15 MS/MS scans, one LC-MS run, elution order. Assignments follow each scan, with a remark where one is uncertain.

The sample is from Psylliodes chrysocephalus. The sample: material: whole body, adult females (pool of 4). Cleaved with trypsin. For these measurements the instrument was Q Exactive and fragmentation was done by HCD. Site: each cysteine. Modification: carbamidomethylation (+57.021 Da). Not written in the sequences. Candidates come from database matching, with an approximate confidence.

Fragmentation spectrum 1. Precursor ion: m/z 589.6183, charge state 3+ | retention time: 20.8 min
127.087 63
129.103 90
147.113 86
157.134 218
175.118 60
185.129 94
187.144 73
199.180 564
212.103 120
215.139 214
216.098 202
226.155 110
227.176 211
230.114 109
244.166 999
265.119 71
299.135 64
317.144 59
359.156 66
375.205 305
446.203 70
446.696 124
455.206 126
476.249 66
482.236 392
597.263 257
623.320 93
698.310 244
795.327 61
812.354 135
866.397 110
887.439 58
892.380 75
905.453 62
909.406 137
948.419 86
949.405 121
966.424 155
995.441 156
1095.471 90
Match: IISQTQEGPNTDGSYR as its M+1 isotope
Conf.: 0.99
Modifications: none; Source protein: Uncharacterized protein (PSYICH_LOCUS6057, A0A9P0CRV6); Measured neutral mass: 1765.833 Da (M+1 peak)
What each peak is:
175.118 y1
199.180 a2
212.103 int(PN)
216.098 int(SQ)
227.176 b2
230.114 int(QT)
299.135 y5^2+
317.144 int(SQT)
359.156 int(TQE)
446.203 y8-18^2+
446.696 y8-17^2+
455.206 y8^2+
482.236 y4
597.263 y5
698.310 y6
795.327 y7-17
812.354 y7
892.380 y8-17
909.406 y8
948.419 y9-18
949.405 y9-17
966.424 y9
1095.471 y10

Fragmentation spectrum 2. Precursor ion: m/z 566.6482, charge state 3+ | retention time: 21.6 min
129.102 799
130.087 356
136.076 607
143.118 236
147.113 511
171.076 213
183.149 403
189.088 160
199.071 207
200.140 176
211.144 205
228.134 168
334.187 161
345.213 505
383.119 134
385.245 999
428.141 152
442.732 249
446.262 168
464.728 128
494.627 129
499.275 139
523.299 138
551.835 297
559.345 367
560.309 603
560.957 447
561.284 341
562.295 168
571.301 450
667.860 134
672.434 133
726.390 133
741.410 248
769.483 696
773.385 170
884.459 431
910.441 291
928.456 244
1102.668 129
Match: ESSYKPVHPILTPTK as its M+1 isotope
Conf.: 0.99
Modifications: none; Source protein: Ig-like domain-containing protein (PSYICH_LOCUS13317, A0A9P0D3B4); Measured neutral mass: 1696.923 Da (M+1 peak)
What each peak is:
129.102 y1-18
130.087 y1-17
136.076 Imm-Y
147.113 y1
183.149 int(PI-28)
189.088 a2
199.071 b2-18
211.144 int(PI)
334.187 int(PVH)
345.213 y3
385.245 y7^2+
446.262 y4
464.728 b8^2+
523.299 y14^3+
551.835 y10^2+
559.345 y5
560.309 prec-18^3+
561.284 b10-17^2+
667.860 b12-18^2+
672.434 y6
769.483 y7
773.385 b7-18
910.441 b8-18
928.456 b8
1102.668 y10

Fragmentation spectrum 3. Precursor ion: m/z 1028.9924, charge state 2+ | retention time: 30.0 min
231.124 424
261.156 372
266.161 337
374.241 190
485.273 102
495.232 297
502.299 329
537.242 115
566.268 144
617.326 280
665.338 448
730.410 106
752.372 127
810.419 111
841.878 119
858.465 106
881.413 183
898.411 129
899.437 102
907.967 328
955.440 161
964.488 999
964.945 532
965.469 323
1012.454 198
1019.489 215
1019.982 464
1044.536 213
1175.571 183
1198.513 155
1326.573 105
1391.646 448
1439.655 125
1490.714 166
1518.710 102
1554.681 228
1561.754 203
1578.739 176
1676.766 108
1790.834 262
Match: KHNDAVSEMGEQIDQLNK as its M+1 isotope
Conf.: 0.99
Modifications: none; Source protein: Myosin heavy chain, muscle (PSYICH_LOCUS1747, A0A9P0CBR1); Measured neutral mass: 2055.970 Da (M+1 peak)
What each peak is:
261.156 y2
266.161 b2
374.241 y3
485.273 y4-17
495.232 b4
502.299 y4
566.268 b5
617.326 y5
665.338 b6
730.410 y6
752.372 b7
841.878 b15^2+
858.465 y7
881.413 b8
898.411 b16^2+
955.440 b17^2+
1012.454 b9
1019.489 prec-18^2+
1019.982 prec-17^2+
1044.536 y9
1175.571 y10
1198.513 b11
1326.573 b12
1391.646 y12
1439.655 b13
1490.714 y13
1554.681 b14
1561.754 y14
1676.766 y15
1790.834 y16

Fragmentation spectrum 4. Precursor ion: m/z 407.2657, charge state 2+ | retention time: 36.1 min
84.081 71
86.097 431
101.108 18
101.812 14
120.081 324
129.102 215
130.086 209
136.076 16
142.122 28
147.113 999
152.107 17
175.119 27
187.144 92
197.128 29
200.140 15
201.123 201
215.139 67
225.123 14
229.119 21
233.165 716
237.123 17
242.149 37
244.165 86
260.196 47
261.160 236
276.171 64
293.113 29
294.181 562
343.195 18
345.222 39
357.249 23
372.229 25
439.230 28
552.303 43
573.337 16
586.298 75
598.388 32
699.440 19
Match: LTIQLPK as its M+1 isotope
Conf.: 0.98
Modifications: none; Measured neutral mass: 812.517 Da (M+1 peak)
What each peak is:
84.081 Imm-K-17
86.097 Imm-L/I
101.108 Imm-K
129.102 y1-18
130.086 y1-17
147.113 y1
187.144 a2
197.128 b2-18
215.139 b2
242.149 int(IQ)
244.165 y2
343.195 int(TIQ)
357.249 y3
598.388 y5
699.440 y6

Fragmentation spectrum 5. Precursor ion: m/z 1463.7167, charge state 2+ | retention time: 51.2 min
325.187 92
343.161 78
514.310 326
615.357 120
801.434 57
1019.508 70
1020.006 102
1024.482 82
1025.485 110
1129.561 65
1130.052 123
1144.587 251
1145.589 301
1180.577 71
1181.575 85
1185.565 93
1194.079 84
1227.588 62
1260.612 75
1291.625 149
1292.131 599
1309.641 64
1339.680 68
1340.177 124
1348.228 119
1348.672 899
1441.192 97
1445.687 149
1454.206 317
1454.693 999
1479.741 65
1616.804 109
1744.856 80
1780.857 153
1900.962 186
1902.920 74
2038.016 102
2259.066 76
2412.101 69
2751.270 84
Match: NDLPVQGYHGVQ[Deamidated]GLWDTQNWTPNKR as its M+2 isotope
Conf.: 0.80
Could also be: NDLPVQGYHGVQGLWDTQN[Deamidated]WTPNKR as its M+2 isotope (prob. 0.05)
Source protein: Uncharacterized protein (PSYICH_LOCUS2143, A0A9P0CI49); Measured neutral mass: 2925.419 Da (M+2 peak)
What each peak is under the best match:
325.187 int(PVQ)
343.161 b3
514.310 y4
615.357 y5
801.434 y6
1019.508 y17^2+
1020.006 y17^2+ isotope
1024.482 b9
1025.485 b9 isotope
1129.561 y19^2+
1144.587 y9
1145.589 y9 isotope
1180.577 b11
1181.575 b11 isotope
1291.625 y22^2+
1292.131 y22^2+ isotope
1309.641 b12
1339.680 y23-17^2+
1340.177 y23-17^2+ isotope
1445.687 y11
1454.206 prec-17^2+
1479.741 b14
1744.856 y14
1780.857 b16
1900.962 y16
2038.016 y17

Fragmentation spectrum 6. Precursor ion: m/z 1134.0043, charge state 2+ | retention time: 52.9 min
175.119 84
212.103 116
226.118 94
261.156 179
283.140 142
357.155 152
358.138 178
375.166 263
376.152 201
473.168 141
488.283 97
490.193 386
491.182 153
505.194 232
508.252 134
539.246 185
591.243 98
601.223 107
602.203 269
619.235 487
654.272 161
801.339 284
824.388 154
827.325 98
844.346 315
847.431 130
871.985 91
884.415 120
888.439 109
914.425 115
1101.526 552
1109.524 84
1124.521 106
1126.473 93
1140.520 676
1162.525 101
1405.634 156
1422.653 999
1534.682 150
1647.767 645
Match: NPYDEPGAPGQPEIFDYDNK as its M+1 isotope
Conf.: 0.99
Modifications: none; Source protein: non-specific serine/threonine protein kinase (PSYICH_LOCUS4557, A0A9P0CR31); Measured neutral mass: 2265.994 Da (M+1 peak)
What each peak is:
212.103 b2
226.118 int(QP)
261.156 y2
283.140 int(PGQ)
357.155 b3-18
358.138 b3-17
375.166 b3
376.152 int(PYD)
473.168 b4-17
490.193 b4
505.194 int(PYDE)
508.252 int(PGAPGQ)
539.246 y4
591.243 a5
601.223 b5-18
602.203 b5-17
619.235 b5
654.272 y5
801.339 y6
824.388 y15^2+
827.325 b8-17
844.346 b8
914.425 y7
1126.473 b11
1140.520 y9
1405.634 y12-17
1422.653 y12
1647.767 y15

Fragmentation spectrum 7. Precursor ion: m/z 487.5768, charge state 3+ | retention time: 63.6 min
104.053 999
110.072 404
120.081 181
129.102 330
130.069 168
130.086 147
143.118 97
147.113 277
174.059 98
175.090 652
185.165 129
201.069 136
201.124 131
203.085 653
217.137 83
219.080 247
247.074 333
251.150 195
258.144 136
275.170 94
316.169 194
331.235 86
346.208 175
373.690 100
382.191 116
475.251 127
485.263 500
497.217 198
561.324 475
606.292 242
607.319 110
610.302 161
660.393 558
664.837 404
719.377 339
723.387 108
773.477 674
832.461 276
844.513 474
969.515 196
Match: MDMIHLLMEAQK as its M+1 isotope
Conf.: 0.99
Modifications: none; Source protein: Cytochrome P450 (PSYICH_LOCUS13628, A0A9P0D8Q3); Measured neutral mass: 1459.709 Da (M+1 peak)
What each peak is:
104.053 Imm-M
110.072 Imm-H
129.102 y1-18
130.086 y1-17
147.113 y1
219.080 a2
247.074 b2
251.150 int(IH)
258.144 y2-17
275.170 y2
346.208 y3
382.191 int(MIH)
475.251 y4
485.263 y8^2+
497.217 int(DMIH)
606.292 y5
607.319 y10^2+
664.837 y11^2+
719.377 y6
832.461 y7
969.515 y8

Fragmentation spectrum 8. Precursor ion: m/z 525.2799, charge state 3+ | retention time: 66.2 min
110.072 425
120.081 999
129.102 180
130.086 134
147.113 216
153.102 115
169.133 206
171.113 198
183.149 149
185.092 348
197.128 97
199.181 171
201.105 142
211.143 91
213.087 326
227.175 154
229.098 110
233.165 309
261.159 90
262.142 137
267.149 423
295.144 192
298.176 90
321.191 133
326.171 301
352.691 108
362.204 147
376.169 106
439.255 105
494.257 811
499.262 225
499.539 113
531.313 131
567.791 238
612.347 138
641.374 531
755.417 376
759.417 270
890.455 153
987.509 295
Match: DPILFPMFIHSQK as its M+1 isotope
Conf.: 0.99
Modifications: none; Source protein: Catalase (PSYICH_LOCUS2664, A0A9P0CLA0); Measured neutral mass: 1572.818 Da (M+1 peak)
What each peak is:
110.072 Imm-H
120.081 Imm-F
129.102 y1-18
130.086 y1-17
147.113 y1
183.149 int(PI-28)
185.092 a2
199.181 int(IL-28)
211.143 int(PI)
213.087 b2
227.175 int(IL)
233.165 int(LF-28)
261.159 int(LF)
298.176 a3
326.171 b3
362.204 y3
376.169 int(FPM)
439.255 b4
494.257 y8^2+
499.262 y4
567.791 y9^2+
612.347 y5
759.417 y6
890.455 y7
987.509 y8

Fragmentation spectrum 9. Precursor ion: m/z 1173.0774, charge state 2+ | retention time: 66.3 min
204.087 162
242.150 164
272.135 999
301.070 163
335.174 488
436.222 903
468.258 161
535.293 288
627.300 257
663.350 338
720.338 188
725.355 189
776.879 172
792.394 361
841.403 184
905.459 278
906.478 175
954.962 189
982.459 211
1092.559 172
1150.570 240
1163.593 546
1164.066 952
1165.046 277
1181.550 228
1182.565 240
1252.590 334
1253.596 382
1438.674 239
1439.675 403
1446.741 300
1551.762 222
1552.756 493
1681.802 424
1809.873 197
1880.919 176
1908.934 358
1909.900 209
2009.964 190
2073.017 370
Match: RDPVQEQEAQAWIEQVTGMK as its M+2 isotope
Conf.: 0.95
Modifications: none; Source protein: Calponin-homology (CH) domain-containing protein (PSYICH_LOCUS6789, A0A9P0GE06); Measured neutral mass: 2344.140 Da (M+2 peak)
What each peak is:
272.135 b2
335.174 y3
436.222 y4
468.258 b4
535.293 y5
663.350 y6
725.355 b6
792.394 y7
982.459 b8
1181.550 b10
1252.590 b11
1253.596 b11 isotope
1438.674 b12
1439.675 b12 isotope
1551.762 b13
1552.756 b13 isotope

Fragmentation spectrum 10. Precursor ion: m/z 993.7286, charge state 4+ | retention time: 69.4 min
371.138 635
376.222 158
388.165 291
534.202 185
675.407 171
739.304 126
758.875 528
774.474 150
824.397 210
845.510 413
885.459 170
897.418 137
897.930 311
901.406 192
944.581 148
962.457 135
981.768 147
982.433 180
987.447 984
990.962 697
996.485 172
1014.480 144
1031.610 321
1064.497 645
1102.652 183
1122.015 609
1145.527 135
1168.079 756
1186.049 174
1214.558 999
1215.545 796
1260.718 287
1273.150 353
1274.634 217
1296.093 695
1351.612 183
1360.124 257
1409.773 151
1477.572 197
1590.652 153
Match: LVYMDFQVGDEQPLPGVGEHATVLTQMESSAQDIHK as its M+2 isotope
Conf.: 0.45
Could also be: LVYMDFQVGDEQ[Deamidated]PLPGVGEHATVLTQMESSAQDIHK as its M+1 isotope (prob. 0.15)
Measured neutral mass: 3970.885 Da (M+2 peak)
What each peak is under the best match:
376.222 b3
885.459 y8
897.418 b7
996.485 b8
1014.480 y9
1145.527 y10
1168.079 y22^2+
1273.150 y24^2+

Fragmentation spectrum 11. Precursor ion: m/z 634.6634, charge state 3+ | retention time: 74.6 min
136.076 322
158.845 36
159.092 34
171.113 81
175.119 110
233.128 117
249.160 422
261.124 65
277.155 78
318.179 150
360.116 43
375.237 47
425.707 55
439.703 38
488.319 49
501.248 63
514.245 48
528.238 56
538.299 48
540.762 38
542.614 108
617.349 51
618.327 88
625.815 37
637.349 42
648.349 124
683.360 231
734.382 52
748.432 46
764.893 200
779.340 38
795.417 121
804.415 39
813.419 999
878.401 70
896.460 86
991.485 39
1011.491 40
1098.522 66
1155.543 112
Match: YIPYGPVNEVLPYLSR + a sodium ion in place of a proton (+21.982 Da) (site open)
Conf.: 0.90
Source protein: Proline dehydrogenase (PSYICH_LOCUS14308, A0A9P0D8L2); Measured neutral mass: 1900.968 Da
What each peak is:
136.076 Imm-Y
175.119 y1
233.128 int(PY-28)
249.160 a2
261.124 int(PY)
277.155 b2
318.179 y5^2+
375.237 y3
538.299 y4
542.614 y14^3+
618.327 y5-17
683.360 y12^2+
748.432 y6
764.893 y13^2+
804.415 y14-18^2+
813.419 y14^2+

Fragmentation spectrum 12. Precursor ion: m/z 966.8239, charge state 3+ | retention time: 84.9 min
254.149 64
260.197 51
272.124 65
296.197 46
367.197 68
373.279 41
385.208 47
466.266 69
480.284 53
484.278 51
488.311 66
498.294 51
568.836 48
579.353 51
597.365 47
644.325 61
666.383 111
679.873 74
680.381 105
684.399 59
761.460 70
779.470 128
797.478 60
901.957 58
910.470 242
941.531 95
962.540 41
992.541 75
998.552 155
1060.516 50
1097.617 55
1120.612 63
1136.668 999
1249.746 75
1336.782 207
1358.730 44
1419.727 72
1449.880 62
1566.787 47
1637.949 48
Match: EAALQMFTSVPGVFGNQQNNYLDLIK as its M+1 isotope
Conf.: 0.90
Modifications: none; Source protein: Uncharacterized protein (PSYICH_LOCUS3710, A0A9P0CPN2); Measured neutral mass: 2897.450 Da (M+1 peak)
What each peak is:
254.149 int(VPG)
260.197 y2
272.124 b3
367.197 b4-18
373.279 y3
385.208 b4
488.311 y4
901.957 y16-17^2+
910.470 y16^2+
992.541 y8
1060.516 b10-18
1120.612 y9
1419.727 y12
1566.787 y13

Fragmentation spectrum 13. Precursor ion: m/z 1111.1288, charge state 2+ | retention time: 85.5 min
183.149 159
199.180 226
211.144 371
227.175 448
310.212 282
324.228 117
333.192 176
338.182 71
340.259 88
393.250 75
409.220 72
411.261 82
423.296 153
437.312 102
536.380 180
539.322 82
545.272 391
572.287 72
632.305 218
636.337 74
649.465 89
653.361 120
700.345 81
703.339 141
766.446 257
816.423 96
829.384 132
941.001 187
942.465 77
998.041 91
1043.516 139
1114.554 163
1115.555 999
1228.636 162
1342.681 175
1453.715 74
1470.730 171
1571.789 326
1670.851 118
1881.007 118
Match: IILPLVTQNIPAMLASPDWK as its M+1 isotope
Conf.: 0.99
Modifications: none; Source protein: Uncharacterized protein (PSYICH_LOCUS3710, A0A9P0CPN2); Measured neutral mass: 2220.243 Da (M+1 peak)
What each peak is:
183.149 int(LP-28)
199.180 a2
211.144 int(LP)
227.175 b2
310.212 int(PLV)
324.228 int(ILP)
333.192 y2
340.259 b3
411.261 int(PLVT)
423.296 int(LPLV)
437.312 b4
539.322 int(PLVTQ)
545.272 y4
632.305 y5
649.465 b6
653.361 int(PLVTQN)
703.339 y6
816.423 y7
941.001 y17^2+
1115.555 y10
1228.636 y11
1342.681 y12
1453.715 y13-17
1470.730 y13
1571.789 y14
1670.851 y15
1881.007 y17

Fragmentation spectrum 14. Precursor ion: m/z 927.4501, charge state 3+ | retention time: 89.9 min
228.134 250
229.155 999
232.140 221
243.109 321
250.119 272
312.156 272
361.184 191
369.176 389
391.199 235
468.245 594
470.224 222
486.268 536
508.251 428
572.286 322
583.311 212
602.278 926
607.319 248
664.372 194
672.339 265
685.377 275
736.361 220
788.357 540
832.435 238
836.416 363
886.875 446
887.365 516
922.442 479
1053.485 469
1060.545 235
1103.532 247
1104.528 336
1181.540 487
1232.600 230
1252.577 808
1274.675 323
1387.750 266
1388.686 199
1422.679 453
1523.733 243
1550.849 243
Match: NQSPVTGSQMIQAMLQYIWPENDK as its M+2 isotope
Conf.: 0.60
Measured neutral mass: 2779.328 Da (M+2 peak)
What each peak is:
243.109 b2
508.251 b5-18
602.278 y5
788.357 y6

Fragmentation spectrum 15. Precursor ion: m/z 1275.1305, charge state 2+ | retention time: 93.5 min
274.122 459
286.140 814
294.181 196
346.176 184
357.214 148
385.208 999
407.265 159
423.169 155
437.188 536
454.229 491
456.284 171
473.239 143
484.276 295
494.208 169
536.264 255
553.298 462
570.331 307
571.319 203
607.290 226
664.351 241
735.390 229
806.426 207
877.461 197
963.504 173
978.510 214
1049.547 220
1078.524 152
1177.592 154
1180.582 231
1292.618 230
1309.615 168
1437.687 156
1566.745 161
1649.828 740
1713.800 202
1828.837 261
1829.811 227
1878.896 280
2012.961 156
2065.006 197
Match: GVEVVSVNDPFLDVDYMVYLFK as its M+1 isotope
Conf.: 0.85
Modifications: none; Source protein: Glyceraldehyde-3-phosphate dehydrogenase (PSYICH_LOCUS6819, A0A9P0CQT7); Measured neutral mass: 2548.246 Da (M+1 peak)
What each peak is:
286.140 b3
294.181 y2
357.214 a4
385.208 b4
407.265 y3
456.284 a5
473.239 int(DPFL)
484.276 b5
553.298 b6-18
570.331 y4
963.504 y7
1078.524 y8
1177.592 y9
1292.618 y10
1649.828 y13
1878.896 y15
2065.006 y17